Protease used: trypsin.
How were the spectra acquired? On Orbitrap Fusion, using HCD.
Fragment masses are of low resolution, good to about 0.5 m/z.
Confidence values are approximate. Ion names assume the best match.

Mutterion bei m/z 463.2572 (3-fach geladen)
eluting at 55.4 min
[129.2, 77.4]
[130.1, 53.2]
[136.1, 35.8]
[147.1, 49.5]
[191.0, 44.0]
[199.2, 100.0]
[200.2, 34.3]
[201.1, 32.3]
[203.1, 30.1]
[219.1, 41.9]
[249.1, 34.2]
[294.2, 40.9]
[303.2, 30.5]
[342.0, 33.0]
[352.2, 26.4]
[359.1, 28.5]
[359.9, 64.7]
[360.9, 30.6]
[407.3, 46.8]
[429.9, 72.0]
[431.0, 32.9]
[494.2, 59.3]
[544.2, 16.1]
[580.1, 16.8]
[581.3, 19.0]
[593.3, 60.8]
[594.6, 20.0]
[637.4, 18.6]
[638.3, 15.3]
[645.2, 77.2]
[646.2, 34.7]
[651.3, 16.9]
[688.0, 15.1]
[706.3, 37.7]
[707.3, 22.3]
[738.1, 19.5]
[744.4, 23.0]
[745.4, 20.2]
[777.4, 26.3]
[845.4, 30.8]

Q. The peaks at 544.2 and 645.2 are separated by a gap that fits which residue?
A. Spacing 101.0 -> threonine (T), residue mass 101.0.

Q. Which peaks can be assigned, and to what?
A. 129.2 = y1-H2O | 147.1 = y1 | 199.2 = a2 | 249.1 = y6+++ | 294.2 = y2 | 342.0 = b3 | 407.3 = y3 | 544.2 = y4 | 581.3 = y10++ | 645.2 = y5 | 646.2 = y5 isotope | 744.4 = y6 | 845.4 = y7

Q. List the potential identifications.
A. {"LLDSNTVTHLFK": "very strong"}